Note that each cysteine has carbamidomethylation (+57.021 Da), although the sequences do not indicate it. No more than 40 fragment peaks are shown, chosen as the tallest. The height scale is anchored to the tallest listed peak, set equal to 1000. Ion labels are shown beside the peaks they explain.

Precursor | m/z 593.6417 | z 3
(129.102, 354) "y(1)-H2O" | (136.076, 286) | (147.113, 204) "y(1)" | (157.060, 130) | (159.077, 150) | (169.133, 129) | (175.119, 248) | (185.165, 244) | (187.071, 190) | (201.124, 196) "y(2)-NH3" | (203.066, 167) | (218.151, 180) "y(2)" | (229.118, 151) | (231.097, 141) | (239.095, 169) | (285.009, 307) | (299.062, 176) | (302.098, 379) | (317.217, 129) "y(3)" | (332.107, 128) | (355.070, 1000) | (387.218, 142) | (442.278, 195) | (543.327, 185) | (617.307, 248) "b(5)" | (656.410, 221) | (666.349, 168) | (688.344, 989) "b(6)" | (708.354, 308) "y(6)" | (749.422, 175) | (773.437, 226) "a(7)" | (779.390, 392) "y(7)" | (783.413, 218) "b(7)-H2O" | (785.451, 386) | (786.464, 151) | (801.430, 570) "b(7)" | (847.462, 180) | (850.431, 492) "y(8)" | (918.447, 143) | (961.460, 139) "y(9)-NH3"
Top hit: MTRVEALQAADEFVAK [0.99]
Chemical formula: C77H127N21O25S; Precursor mass error: +0.0 ppm; Cleavages seen: 9 of 15; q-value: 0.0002; Protein's organism: Frankia alni; Precursor neutral mass: 1777.903 Da; Residues the ladder does not order: M1-E5, D11-F13

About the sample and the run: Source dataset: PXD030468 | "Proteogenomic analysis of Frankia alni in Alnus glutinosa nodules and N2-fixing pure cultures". Derived from Frankia alni. Proteogenomic comparison of the nitrogen-fixing actinobacterium Frankia alni in symbiosis (Alnus glutinosa root nodules, 21 days after inoculation) with nitrogen-replete pure cultures grown on propionate and ammonium. Proteins were quantified by spectral counting to find those more or less abundant in nodules. Conditions of this sample: strain: ACN14a. Proteolysis: trypsin. Data acquired on Q Exactive HF.